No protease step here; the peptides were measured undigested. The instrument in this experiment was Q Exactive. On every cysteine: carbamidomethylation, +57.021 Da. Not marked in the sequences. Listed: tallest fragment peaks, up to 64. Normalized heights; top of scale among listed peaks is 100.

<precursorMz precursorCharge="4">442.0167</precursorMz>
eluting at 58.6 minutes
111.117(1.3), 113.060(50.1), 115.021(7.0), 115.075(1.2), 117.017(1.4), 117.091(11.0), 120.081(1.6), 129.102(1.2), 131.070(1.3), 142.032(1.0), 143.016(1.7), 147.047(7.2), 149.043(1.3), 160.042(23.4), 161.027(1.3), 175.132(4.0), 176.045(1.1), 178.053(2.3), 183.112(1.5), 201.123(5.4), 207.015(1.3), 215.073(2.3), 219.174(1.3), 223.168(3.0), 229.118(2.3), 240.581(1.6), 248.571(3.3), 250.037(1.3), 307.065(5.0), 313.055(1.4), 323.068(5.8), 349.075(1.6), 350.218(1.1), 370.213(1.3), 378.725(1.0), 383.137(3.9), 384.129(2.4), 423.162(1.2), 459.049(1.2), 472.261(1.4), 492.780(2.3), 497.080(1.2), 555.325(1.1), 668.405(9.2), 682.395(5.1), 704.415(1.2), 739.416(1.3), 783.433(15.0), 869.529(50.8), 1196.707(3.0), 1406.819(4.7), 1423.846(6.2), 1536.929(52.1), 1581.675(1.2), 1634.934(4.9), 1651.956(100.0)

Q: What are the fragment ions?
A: a2 (201.123), b2 (229.118), y6²⁺ (350.218), y7-NH3²⁺ (370.213), y7²⁺ (378.725), y4-NH3 (472.261), y9²⁺ (492.780), b6 (668.405), y6-NH3 (682.395), y7-NH3 (739.416), y8 (869.529), y11 (1196.707), y13-NH3 (1406.819), y13 (1423.846), y14 (1536.929), y15-NH3 (1634.934), y15 (1651.956)

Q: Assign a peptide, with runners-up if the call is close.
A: IDLARVLDLGPITRRG - very high, 99%